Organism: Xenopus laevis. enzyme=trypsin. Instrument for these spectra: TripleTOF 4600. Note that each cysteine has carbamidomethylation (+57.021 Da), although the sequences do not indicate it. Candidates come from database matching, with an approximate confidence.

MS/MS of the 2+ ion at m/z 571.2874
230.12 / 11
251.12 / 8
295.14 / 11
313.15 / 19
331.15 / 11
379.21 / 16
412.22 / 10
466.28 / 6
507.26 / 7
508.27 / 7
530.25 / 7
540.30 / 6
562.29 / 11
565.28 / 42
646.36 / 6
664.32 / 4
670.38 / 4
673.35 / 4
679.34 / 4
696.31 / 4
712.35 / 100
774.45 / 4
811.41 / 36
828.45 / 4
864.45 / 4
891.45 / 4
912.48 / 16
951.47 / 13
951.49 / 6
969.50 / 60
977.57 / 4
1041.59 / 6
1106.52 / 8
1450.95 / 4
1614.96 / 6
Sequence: TAGTVFGEGFR - 99%
Monoisotopic mass: 1140.5564 Da
Precursor mass error: +3.4 ppm
Cleavages seen: 6 of 10
Measured neutral mass: 1140.560 Da
Annotation:
230.12 / 11 "b3+"
251.12 / 8 "?"
295.14 / 11 "?"
313.15 / 19 "b4-H2O+"
331.15 / 11 "?"
379.21 / 16 "y3+"
412.22 / 10 "b5-H2O+"
466.28 / 6 "?"
507.26 / 7 "?"
508.27 / 7 "?"
530.25 / 7 "?"
540.30 / 6 "?"
562.29 / 11 "prec-H2O++"
565.28 / 42 "y5+"
646.36 / 6 "?"
664.32 / 4 "?"
670.38 / 4 "?"
673.35 / 4 "?"
679.34 / 4 "?"
696.31 / 4 "?"
712.35 / 100 "y6+"
774.45 / 4 "?"
811.41 / 36 "y7+"
828.45 / 4 "?"
864.45 / 4 "?"
891.45 / 4 "?"
912.48 / 16 "y8+"
951.47 / 13 "y9-H2O+"
951.49 / 6 "?"
969.50 / 60 "y9+"
977.57 / 4 "?"
1041.59 / 6 "?"
1106.52 / 8 "?"
1450.95 / 4 "?"
1614.96 / 6 "?"